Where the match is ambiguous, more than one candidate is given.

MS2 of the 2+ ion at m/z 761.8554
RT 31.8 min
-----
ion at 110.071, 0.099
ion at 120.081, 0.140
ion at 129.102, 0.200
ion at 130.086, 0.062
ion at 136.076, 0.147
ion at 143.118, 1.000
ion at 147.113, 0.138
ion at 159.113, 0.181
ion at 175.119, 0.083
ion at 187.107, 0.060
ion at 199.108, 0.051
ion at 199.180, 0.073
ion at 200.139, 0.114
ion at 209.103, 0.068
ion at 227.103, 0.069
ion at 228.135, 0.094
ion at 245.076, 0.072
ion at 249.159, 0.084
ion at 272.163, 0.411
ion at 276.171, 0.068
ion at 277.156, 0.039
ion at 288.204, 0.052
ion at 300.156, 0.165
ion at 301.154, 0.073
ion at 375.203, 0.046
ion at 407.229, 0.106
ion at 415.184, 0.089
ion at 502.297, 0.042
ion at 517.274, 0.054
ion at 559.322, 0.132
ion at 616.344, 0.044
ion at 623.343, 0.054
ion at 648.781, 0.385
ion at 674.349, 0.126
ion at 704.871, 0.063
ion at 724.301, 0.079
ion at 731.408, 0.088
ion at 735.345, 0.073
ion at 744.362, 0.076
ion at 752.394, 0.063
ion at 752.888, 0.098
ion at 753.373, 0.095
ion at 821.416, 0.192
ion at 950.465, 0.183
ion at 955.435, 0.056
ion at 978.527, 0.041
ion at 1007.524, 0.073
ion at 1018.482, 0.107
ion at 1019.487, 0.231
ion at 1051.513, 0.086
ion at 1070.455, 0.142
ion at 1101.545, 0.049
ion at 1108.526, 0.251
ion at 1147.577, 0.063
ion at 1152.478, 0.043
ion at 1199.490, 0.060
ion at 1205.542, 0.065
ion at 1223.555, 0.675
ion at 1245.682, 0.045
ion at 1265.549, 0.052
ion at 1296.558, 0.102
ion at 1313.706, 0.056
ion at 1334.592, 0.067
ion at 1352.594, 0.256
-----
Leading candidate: [Carbamidomethyl]-LEDGTEFDSSIPR
Est. probability: 0.65
Measured neutral mass: 1521.696 Da
Fragment annotation: {"y(1) +R": 175.119, "y(5)": 559.322, "y(6) +D": 674.349, "y(7) +F": 821.416, "y(8) +E": 950.465, "y(9) +T": 1051.513, "y(10) +G": 1108.526, "y(11) +D": 1223.555, "y(12) +E": 1352.594, "b(2) +[Carbamidomethyl]-LE": 300.156, "b(3) +D": 415.184, "y(11)-H2O": 1205.542, "y(12)-H2O": 1334.592, "a(1)": 143.118, "a(2)": 272.163, "int(ED)": 245.076, "immonium F": 120.081}

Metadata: Sample source (organism): Scophthalmus maximus. Sample details: material: liver lipid droplets; time: 48 hours post-injection; treatment: PBS injection (control). The digest was prepared with trypsin. Instrument = Q Exactive HF; fragmentation = HCD.